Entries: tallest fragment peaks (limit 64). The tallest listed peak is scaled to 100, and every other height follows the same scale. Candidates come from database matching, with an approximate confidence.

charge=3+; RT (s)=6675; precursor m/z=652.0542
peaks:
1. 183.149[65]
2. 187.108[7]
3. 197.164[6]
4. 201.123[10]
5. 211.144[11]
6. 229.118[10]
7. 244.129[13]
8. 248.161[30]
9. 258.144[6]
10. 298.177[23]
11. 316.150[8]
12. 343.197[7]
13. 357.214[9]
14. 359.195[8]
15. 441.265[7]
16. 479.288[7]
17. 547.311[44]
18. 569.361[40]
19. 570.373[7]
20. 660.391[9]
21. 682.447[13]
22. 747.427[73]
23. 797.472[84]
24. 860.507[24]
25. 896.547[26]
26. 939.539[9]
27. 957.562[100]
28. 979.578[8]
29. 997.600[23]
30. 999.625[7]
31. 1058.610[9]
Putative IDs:
1. KDVLLIDVTPLSLGIETK: very high
Cleavages seen: 12 of 17
Annotation:
mz,ion
957.562,y9
797.472,b7
747.427,y7
183.149,PL-28 internal
547.311,y5
569.361,b5
248.161,y2
896.547,b8
860.507,y8
298.177,VTP internal
997.600,b9
244.129,b2
682.447,b6
211.144,PL internal
229.118,ID internal
201.123,VT internal
660.391,y6
939.539,y9-18
1058.610,y10
359.195,y3-18
979.578,b9-18
316.150,DVT internal
343.197,b3
479.288,y9(2+)
258.144,SLG internal

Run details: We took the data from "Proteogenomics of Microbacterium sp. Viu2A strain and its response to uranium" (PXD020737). Sample source (organism): Microbacterium sp. Digestion enzyme: trypsin. Instrument = Q Exactive HF.